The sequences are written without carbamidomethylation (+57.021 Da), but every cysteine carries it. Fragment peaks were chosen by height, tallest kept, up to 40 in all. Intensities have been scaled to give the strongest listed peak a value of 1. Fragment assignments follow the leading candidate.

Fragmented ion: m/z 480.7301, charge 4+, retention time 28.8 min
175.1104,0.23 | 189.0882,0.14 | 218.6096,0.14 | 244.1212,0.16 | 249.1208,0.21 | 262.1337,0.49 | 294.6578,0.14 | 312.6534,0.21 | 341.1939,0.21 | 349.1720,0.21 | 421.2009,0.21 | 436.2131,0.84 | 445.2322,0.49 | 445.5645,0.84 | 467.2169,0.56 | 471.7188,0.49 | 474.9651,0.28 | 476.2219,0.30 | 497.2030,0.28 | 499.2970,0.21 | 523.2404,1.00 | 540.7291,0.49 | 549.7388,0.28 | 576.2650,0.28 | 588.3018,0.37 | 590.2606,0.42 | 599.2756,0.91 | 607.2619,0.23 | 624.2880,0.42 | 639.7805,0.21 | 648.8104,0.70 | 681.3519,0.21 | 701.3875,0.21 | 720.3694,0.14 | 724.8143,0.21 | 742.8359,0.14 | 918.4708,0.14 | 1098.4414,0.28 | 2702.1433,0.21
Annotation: 436.2131 y4 | 218.6096 y4^2 | 523.2404 y5 +S | 624.2880 y6 +T | 312.6534 y6^2 | 549.7388 b8^2 | 599.2756 b9^2 +V | 648.8104 b10^2 +V | 742.8359 b12^2 +TS | 607.2619 y6-NH3 | 540.7291 b8-H2O^2 | 590.2606 b9-H2O^2 | 249.1208 a2 | 476.2219 parent-H2O^4 | 189.0882 int. TS
Peptide matches:
- EFYHYRDSVVTSSSSR (strong, 90%)
Elemental formula: C83H122N24O29 | Theoretical neutral mass: 1918.8810 Da | Backbone bonds with an ion: 5 of 15 | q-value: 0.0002

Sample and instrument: The sample analysed here came from Mus musculus. The sample: time: adult. Peptides were generated by digestion with trypsin. MS used: TripleTOF 5600.